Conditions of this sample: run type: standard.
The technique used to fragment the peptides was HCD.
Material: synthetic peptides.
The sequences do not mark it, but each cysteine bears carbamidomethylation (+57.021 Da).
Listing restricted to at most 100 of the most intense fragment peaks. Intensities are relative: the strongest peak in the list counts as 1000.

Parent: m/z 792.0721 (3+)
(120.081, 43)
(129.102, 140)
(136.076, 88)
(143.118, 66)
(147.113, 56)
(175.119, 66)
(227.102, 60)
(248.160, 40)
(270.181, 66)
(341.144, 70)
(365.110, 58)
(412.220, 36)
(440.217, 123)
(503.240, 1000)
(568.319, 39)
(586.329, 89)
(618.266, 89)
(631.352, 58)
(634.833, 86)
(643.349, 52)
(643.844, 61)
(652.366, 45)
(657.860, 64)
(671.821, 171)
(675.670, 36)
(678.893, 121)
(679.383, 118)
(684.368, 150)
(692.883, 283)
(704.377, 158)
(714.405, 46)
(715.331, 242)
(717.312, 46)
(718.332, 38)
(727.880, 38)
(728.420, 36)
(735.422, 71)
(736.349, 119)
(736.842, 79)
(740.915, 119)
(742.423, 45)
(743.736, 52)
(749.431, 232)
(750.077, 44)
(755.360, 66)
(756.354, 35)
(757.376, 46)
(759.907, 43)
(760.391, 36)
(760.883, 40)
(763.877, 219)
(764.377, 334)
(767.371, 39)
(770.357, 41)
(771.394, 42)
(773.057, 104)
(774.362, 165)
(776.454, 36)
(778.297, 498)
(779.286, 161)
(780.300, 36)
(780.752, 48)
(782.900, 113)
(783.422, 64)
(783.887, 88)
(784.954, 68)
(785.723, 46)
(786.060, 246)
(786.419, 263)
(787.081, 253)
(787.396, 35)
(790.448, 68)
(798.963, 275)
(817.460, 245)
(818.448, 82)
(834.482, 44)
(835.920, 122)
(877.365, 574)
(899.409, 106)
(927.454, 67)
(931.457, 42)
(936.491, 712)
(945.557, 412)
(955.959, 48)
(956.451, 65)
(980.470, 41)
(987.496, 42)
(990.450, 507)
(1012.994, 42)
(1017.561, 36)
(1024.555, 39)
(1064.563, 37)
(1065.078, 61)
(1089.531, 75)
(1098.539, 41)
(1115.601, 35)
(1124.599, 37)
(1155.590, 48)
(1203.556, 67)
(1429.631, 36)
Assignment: GLVYRDLKPENVLVCDPACR
How sure: 99%
Not ruled out: none
PTMs: only the fixed ones
Chemical formula: C102H168N30O31S2
Bonds covered: 12 of 19
Peak assignments: [(136.08, "imm. Y"), (143.12, "a2"), (175.12, "y1"), (227.10, "internal PE"), (270.18, "b3"), (341.14, "internal PEN"), (440.22, "internal PENV"), (503.24, "y4"), (586.33, "b10++"), (618.27, "y5"), (634.83, "b11-NH3++"), (643.35, "b11++"), (652.37, "internal PENVLV"), (684.37, "b12-NH3++"), (692.88, "b12++"), (704.38, "b6"), (715.33, "y12++"), (740.92, "b13-NH3++"), (749.43, "b13++"), (778.30, "y6"), (786.06, "prec-H2O+++"), (790.45, "b14-NH3++"), (798.96, "b14++"), (817.46, "b7"), (835.92, "y14++"), (877.37, "y7"), (936.49, "b16++"), (945.56, "b8"), (990.45, "y8"), (1089.53, "y9"), (1203.56, "y10")]